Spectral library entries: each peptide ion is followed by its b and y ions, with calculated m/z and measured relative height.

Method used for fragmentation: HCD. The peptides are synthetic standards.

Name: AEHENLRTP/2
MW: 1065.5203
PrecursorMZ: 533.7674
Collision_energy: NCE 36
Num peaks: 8
116.0706 170 y1
201.0870 127 b2
217.1183 130 y2
338.1459 272 b3
433.7276 908 y7 2+
600.3464 489 y5
729.3890 999 y6
866.4479 256 y7

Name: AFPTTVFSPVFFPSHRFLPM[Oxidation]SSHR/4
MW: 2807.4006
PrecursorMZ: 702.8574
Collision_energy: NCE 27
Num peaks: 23
175.1190 70 y1
219.1128 141 b2
316.1656 38 b3
417.2133 39 b4
489.9140 163 y12 3+
538.9368 95 y13 3+
642.3250 55 y10 2+
653.3333 221 y16 3+
682.3440 216 y17 3+
685.8409 112 y11 2+
731.3668 134 y18 3+
734.3673 999 y12 2+
798.0721 60 y20 3+
807.9016 318 y13 2+
851.4298 64 b8
864.1057 196 y22 3+
881.4357 452 y14 2+
930.9700 54 y15 2+
948.4825 38 b9
979.4963 377 y16 2+
1023.0123 258 y17 2+
1096.5465 207 y18 2+
1146.5836 49 y9

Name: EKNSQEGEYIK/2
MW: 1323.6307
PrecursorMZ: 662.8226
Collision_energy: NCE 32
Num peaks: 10
147.1128 745 y1
260.1969 302 y2
372.1878 167 b3
423.2602 316 y3
598.3013 327 y10 2+
609.3243 527 y5
738.3668 495 y6
866.4254 162 y7
953.4575 549 y8
1067.5004 999 y9

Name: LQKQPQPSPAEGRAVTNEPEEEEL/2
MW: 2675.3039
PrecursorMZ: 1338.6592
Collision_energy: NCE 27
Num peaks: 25
242.1499 165 b2
370.2449 164 b3
498.3035 999 b4
723.4148 328 b6
745.3250 512 y6
874.3676 49 y7
907.4996 147 b8
966.5003 109 b18 2+
977.4554 84 y18 2+
1015.0267 67 b19 2+
1079.5480 208 b20 2+
1089.4583 54 y9
1090.0111 415 y20 2+
1144.0693 334 b21 2+
1154.0404 149 y21 2+
1204.6321 110 b11
1208.5906 289 b22 2+
1218.0879 534 y22 2+
1273.1119 639 b23 2+
1282.1172 130 y23 2+
1472.6864 135 y13
1587.8601 89 b15
1769.8188 83 y16
1931.9934 140 b18
1953.9036 150 y18

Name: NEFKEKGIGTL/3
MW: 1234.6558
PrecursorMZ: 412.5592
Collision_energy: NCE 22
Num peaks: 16
132.1019 999 y1
233.1496 125 y2
244.0928 454 b2
290.1711 27 y3
391.1612 96 b3
403.2551 88 y4
423.2582 27 y8 2+
460.2766 31 y5
473.7533 31 b8 2+
496.7924 366 y9 2+
502.2640 99 b9 2+
552.7878 499 b10 2+
561.3137 127 y10 2+
588.3715 16 y6
717.4141 41 y7
776.3937 13 b6

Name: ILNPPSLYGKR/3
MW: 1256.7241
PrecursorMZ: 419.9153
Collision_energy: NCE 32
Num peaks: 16
175.1190 132 y1
227.1754 162 b2
262.1530 13 y4 2+
303.2139 8 y2
318.6950 9 y5 2+
341.2183 18 b3
360.2354 68 y3
362.2110 23 y6 2+
410.7374 420 y7 2+
459.2638 999 y8 2+
516.2853 23 y9 2+
523.2987 134 y4
636.3828 93 y5
723.4148 246 y6
820.4676 749 y7
917.5203 142 y8

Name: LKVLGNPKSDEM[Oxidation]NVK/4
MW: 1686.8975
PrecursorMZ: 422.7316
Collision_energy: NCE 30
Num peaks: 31
147.1128 700 y1
227.6730 11 b4 2+
242.1863 582 b2
246.1812 307 y2
254.1334 44 y4 2+
318.6547 16 y5 2+
341.2547 310 b3
355.1745 175 y9 3+
360.2242 447 y3
394.5557 21 b11 3+
449.8906 17 y12 3+
454.3388 110 b4
483.7317 164 y8 2+
507.2596 287 y4
511.3603 213 b5
514.6046 23 b14 3+
525.6118 102 y14 3+
526.8086 235 b10 2+
532.2581 999 y9 2+
589.2795 43 y10 2+
591.3299 149 b11 2+
617.7902 146 y11 2+
625.4032 65 b6
636.3021 78 y5
674.3323 168 y12 2+
721.8690 19 b13 2+
723.8665 56 y13 2+
751.3291 44 y6
838.3611 308 y7
966.4561 36 y8
1063.5088 34 y9

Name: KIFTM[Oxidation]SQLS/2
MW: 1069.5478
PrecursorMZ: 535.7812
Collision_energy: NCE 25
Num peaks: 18
106.0499 136 y1
219.1339 291 y2
242.1863 56 b2
319.1725 36 b5 2+
347.1925 14 y3
362.6885 60 b6 2+
389.2547 130 b3
426.7178 324 b7 2+
434.2245 36 y4
483.2599 239 b8 2+
490.3024 48 b4
581.2599 18 y5
637.3378 156 b5
682.3076 46 y6
724.3698 83 b6
829.3760 26 y7
852.4284 999 b7
965.5125 161 b8

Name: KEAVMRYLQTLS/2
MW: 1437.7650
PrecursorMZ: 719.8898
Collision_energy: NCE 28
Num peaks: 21
106.0499 20 y1
219.1339 136 y2
258.1448 108 b2
320.1816 48 y3
329.1819 70 b3
428.2504 66 b4
448.2402 74 y4
496.2733 84 b8 2+
560.3026 456 b9 2+
610.8264 999 b10 2+
667.3685 905 b11 2+
715.3920 55 b6
878.4553 56 b7
880.4887 69 y7
991.5394 231 b8
1011.5292 206 y8
1110.5975 128 y9
1119.5979 229 b9
1181.6348 322 y10
1220.6456 124 b10
1310.6772 176 y11

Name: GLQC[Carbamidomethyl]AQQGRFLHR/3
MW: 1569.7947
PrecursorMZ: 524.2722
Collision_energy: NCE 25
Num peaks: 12
171.1128 135 b2
175.1190 24 y1
299.1714 92 b3
312.1779 7 y2
393.2301 63 y6 2+
457.2594 97 y7 2+
459.2020 26 b4
521.2887 146 y8 2+
530.2391 13 b5
556.8073 256 y9 2+
636.8226 999 y10 2+
700.8519 968 y11 2+